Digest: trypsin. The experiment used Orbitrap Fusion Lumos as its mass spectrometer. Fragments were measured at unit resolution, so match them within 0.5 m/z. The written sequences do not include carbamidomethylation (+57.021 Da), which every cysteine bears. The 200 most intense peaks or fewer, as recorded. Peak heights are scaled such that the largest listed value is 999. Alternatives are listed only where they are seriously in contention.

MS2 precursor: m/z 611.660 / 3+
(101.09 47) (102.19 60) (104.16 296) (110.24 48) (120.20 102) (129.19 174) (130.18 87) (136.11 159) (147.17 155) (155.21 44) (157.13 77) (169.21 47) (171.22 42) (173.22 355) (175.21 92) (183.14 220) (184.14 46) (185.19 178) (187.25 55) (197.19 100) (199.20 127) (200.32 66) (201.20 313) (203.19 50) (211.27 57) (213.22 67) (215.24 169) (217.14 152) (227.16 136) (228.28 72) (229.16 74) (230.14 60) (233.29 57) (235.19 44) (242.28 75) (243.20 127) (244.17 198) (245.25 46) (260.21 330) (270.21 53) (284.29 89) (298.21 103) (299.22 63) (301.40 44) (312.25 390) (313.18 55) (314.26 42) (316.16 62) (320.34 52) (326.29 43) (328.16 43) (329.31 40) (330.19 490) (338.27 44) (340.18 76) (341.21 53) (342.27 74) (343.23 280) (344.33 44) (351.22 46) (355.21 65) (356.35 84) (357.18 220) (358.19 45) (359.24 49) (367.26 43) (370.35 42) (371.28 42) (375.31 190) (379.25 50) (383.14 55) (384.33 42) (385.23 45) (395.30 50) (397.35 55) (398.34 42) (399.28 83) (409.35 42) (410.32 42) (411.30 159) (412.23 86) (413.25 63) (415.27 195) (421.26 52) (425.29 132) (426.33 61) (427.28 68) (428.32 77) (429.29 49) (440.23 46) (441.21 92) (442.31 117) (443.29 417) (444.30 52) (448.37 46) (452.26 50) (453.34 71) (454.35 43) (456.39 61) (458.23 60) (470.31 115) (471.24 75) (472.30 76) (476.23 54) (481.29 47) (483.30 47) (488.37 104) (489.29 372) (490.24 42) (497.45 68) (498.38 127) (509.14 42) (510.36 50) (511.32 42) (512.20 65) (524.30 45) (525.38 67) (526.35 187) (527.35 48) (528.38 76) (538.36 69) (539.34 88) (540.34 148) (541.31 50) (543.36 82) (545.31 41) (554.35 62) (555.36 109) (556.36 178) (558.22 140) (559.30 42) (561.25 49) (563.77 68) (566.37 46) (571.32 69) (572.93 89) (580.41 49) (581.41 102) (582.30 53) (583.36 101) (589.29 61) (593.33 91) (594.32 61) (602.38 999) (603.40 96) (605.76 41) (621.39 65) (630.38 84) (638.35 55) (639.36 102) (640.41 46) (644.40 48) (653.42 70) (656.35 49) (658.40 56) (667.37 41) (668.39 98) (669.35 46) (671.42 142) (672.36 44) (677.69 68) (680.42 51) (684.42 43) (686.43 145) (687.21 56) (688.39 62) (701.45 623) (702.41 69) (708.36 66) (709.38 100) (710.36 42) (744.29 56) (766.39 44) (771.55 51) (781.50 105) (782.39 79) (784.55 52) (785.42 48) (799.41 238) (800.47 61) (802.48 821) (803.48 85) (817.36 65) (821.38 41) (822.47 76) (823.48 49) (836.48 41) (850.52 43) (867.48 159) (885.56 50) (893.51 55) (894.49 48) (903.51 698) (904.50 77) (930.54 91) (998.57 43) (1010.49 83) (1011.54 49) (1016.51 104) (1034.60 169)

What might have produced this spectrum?
LSEILDQMTTVLNDLK
Reliability: firm
Other candidates: nothing close

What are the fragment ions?
602.38 -> y5, 802.48 -> y7, 903.51 -> y8, 701.45 -> y6, 330.19 -> b3, 443.29 -> b4, 312.25 -> b3-18, 489.29 -> y4, 173.22 -> a2, 260.21 -> y2, 201.20 -> b2, 104.16 -> imm. M, 799.41 -> b7, 183.14 -> b2-18, 415.27 -> a4, 375.31 -> y3, 556.36 -> b5, 1034.60 -> y9, 147.17 -> y1, 671.42 -> b6, 425.29 -> b4-18, 243.20 -> y2-17, 639.36 -> y11(2+), 603.40 -> y5 M+1, 930.54 -> b8, 803.48 -> y7 M+1, 904.50 -> y8 M+1, 702.41 -> y6 M+1, 800.47 -> b7 M+1, 444.30 -> b4 M+1, 672.36 -> b6 M+1, 490.24 -> y4 M+1

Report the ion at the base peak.
The annotation at m/z 602.38 is y5, which stands for the last 5 residues (LNDLK), charge 1+.

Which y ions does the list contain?
y1, y2, y3, y4, y5, y6, y7, y8, y9 and y11.

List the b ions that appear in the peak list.
b2, b3, b4, b5, b6, b7 and b8.